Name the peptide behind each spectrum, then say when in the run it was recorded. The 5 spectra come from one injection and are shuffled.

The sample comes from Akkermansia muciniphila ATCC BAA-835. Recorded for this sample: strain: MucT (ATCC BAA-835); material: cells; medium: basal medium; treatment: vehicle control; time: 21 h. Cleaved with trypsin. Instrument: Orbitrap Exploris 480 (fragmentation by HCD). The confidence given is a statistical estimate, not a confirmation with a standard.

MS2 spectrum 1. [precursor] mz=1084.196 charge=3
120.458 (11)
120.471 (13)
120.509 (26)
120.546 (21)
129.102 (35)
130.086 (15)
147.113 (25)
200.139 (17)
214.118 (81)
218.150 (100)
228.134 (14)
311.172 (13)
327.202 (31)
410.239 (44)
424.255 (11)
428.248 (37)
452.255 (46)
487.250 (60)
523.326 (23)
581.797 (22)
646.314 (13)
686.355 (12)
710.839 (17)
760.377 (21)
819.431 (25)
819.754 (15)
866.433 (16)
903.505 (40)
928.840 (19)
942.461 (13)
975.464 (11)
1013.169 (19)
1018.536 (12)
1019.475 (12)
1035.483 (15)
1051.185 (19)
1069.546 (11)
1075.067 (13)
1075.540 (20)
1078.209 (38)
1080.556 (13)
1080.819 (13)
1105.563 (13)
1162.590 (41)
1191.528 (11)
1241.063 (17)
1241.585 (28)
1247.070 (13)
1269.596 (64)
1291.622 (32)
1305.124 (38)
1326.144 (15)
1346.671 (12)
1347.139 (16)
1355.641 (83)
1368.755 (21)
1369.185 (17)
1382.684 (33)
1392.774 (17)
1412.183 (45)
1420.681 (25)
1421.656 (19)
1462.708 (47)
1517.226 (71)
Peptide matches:
* VNLTITAGPERDTSFEVEEGSDFRIPGDAK (prob. 0.90)
Fragment ions: y1 147.113, y2 218.150, y5 487.250, y8 903.505, y8²⁺ 452.255, y9 1018.536, y10 1105.563, y11 1162.590, y11²⁺ 581.797, y12 1291.622, y12²⁺ 646.314, y13 1420.681, y13²⁺ 710.839, y14²⁺ 760.377, y22²⁺ 1241.063, y23²⁺ 1269.596, y24²⁺ 1305.124, y25²⁺ 1355.641, y26²⁺ 1412.183, y27²⁺ 1462.708, y27³⁺ 975.464, y28³⁺ 1013.169, b2 214.118, b3 327.202, b4 428.248, b16²⁺ 866.433, b24²⁺ 1326.144, b25²⁺ 1382.684, b28²⁺ 1517.226, y1-H2O 129.102, y1-NH3 130.086, y2-H2O 200.139, y25-NH3²⁺ 1347.139, b4-H2O 410.239, b5-H2O 523.326, parent-H2O³⁺ 1078.209, int NL 228.134
RT: 32.9 min

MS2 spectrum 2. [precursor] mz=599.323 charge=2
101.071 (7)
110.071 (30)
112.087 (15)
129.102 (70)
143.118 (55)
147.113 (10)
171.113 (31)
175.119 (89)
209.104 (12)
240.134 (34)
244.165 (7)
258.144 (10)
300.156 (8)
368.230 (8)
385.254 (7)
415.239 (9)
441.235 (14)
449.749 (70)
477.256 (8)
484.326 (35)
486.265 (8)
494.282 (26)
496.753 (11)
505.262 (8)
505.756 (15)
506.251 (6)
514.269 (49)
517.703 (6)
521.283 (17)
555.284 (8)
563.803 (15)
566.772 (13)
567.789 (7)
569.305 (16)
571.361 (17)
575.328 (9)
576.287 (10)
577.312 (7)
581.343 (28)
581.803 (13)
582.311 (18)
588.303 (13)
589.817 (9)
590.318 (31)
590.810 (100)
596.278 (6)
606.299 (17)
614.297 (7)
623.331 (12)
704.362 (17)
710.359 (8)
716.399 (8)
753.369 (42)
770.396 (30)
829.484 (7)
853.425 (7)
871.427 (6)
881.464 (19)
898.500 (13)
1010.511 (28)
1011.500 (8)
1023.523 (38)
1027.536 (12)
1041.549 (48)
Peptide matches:
* AVEKFEYRR (prob. 0.99)
Fragment ions: y1 175.119, y3 494.282, y4 623.331, y5 770.396, y6 898.500, y6²⁺ 449.749, y7 1027.536, y7²⁺ 514.269, y8²⁺ 563.803, b2 171.113, b3 300.156, b5 575.328, b6 704.362, b8 1023.523, y3-NH3 477.256, y4-NH3 606.299, y5-NH3 753.369, y6-NH3 881.464, y6-NH3²⁺ 441.235, y7-NH3 1010.511, y7-H2O²⁺ 505.262, y7-NH3²⁺ 505.756, y8-NH3²⁺ 555.284, a2 143.118, parent-H2O²⁺ 590.318, parent-NH3²⁺ 590.810, int EK-H2O 240.134, int EK 258.144, imm. R-NH3 112.087
RT: 10.9 min

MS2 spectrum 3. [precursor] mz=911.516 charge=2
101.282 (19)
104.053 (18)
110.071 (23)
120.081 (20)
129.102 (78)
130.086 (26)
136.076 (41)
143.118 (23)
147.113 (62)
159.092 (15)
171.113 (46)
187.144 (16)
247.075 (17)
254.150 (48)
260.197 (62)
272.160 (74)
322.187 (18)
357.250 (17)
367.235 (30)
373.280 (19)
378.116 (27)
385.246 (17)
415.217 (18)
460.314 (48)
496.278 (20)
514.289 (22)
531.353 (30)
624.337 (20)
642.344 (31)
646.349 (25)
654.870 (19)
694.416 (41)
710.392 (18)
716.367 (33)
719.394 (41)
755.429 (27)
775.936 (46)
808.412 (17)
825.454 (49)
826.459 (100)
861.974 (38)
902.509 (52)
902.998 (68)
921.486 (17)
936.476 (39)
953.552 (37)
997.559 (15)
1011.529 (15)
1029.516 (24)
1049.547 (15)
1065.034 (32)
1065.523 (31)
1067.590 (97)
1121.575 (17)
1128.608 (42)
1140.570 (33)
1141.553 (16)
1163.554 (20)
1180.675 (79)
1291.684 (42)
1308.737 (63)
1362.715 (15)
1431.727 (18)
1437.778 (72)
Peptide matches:
* VATLEQLNKMYASLLK (prob. 0.99)
Fragment ions: y1 147.113, y2 260.197, y3 373.280, y4 460.314, y5 531.353, y6 694.416, y7 825.454, y8 953.552, y9 1067.590, y10 1180.675, y11 1308.737, y11²⁺ 654.870, y12 1437.778, y12²⁺ 719.394, y13²⁺ 775.936, y14²⁺ 826.459, y15²⁺ 861.974, b2 171.113, b3 272.160, b4 385.246, b5 514.289, b6 642.344, b7 755.429, b9 997.559, b10 1128.608, b11 1291.684, b11²⁺ 646.349, b12 1362.715, y1-H2O 129.102, y1-NH3 130.086, y12-H2O²⁺ 710.392, b3-H2O 254.150, b4-H2O 367.235, b5-H2O 496.278, b6-H2O 624.337, b13-H2O 1431.727, b13-H2O²⁺ 716.367, a2 143.118, a4 357.250, parent-H2O²⁺ 902.509, parent-NH3²⁺ 902.998, int ATLE 415.217, imm. M 104.053, imm. Y 136.076
RT: 42.2 min

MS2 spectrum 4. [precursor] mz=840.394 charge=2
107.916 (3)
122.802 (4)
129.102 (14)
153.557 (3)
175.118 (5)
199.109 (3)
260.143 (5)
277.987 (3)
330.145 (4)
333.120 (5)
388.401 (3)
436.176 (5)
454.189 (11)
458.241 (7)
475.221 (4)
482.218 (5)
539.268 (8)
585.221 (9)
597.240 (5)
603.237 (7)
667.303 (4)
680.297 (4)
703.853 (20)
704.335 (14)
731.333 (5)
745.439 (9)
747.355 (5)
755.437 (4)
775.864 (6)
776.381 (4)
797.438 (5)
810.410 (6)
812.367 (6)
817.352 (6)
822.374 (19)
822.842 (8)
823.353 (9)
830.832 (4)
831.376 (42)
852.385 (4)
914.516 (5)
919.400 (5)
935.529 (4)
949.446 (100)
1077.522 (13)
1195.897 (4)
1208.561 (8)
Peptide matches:
* EGSPTMKPGQSYQNR (prob. 0.99)
Fragment ions: y1 175.118, y5 667.303, y7 852.385, y8 949.446, y8²⁺ 475.221, y9 1077.522, y9²⁺ 539.268, y10 1208.561, y13²⁺ 747.355, y14²⁺ 775.864, b6 603.237, b7 731.333, b5-H2O 454.189, b6-H2O 585.221, parent-H2O²⁺ 831.376, int PTM 330.145, int GQSY 436.176, int PTMK 458.241
RT: 10.2 min

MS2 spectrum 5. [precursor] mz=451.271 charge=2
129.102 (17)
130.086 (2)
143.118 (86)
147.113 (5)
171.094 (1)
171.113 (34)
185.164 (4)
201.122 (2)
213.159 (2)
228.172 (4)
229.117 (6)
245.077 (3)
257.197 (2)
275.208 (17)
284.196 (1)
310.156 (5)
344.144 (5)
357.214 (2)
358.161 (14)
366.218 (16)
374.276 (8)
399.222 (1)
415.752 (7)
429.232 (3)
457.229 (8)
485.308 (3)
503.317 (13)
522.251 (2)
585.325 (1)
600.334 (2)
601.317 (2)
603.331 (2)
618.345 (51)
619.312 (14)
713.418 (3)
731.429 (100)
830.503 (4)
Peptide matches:
* AVIDEVKK (prob. 0.99)
Fragment ions: y1 147.113, y2 275.208, y3 374.276, y4 503.317, y5 618.345, y6 731.429, y6²⁺ 366.218, y7 830.503, y7²⁺ 415.752, b2 171.113, b3 284.196, b4 399.222, y1-H2O 129.102, y1-NH3 130.086, y2-H2O 257.197, y4-H2O 485.308, y5-H2O 600.334, y5-NH3 601.317, y6-H2O 713.418, y6-H2O²⁺ 357.214, a2 143.118, int VI-CO 185.164, int ID-CO 201.122, int VI 213.159, int VK 228.172, int ID 229.117, int DE 245.077, int DEV 344.144, int IDE 358.161, int VIDE 457.229
RT: 10.3 min